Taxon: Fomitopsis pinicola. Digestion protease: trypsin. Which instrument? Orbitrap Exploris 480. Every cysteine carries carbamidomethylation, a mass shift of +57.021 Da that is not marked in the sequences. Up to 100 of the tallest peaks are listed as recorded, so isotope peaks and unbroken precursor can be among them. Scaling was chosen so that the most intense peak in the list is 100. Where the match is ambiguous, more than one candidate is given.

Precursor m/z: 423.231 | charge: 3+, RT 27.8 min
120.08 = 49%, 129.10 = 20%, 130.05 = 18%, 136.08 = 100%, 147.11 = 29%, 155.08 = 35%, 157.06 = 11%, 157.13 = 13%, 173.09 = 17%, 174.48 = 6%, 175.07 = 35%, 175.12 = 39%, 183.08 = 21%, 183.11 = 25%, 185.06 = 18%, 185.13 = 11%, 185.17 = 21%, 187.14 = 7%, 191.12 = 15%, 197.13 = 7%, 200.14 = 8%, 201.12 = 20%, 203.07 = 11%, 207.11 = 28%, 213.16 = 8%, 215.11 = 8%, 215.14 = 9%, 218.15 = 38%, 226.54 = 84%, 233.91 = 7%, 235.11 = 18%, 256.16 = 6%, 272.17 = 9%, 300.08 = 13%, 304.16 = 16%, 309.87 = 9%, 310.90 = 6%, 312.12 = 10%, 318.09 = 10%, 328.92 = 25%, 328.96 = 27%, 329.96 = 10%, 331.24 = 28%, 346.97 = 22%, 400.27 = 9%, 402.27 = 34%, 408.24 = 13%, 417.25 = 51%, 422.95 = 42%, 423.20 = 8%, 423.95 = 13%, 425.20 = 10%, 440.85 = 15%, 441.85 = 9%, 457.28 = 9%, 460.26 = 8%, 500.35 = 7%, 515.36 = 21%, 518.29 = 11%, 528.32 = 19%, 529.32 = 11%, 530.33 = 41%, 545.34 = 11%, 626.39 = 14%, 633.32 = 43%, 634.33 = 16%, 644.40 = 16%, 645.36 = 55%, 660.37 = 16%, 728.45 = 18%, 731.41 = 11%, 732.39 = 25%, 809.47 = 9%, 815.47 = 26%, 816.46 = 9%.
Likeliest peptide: YAAFSSIQKPR
P(correct): 0.99
PTMs: none | Chemical formula: C58H90N16O16 | Bonds covered: 7 of 10 | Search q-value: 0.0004
Assigned peaks: 120.08 [Imm-F], 136.08 [Imm-Y], 175.12 [y1], 207.11 [a2], 235.11 [b2], 272.17 [y2], 400.27 [y3], 408.24 [y7++], 457.28 [internal SIQK], 528.32 [y4], 529.32 [y4 iso1], 728.45 [y6], 815.47 [y7]
Probable co-eluting peptide: DSDILER, charge 2, m/z 424.21; its peaks: 203.07 [b2], 304.16 [y2], 318.09 [b3], 417.25 [y3], 530.33 [y4], 645.36 [y5], 732.39 [y6]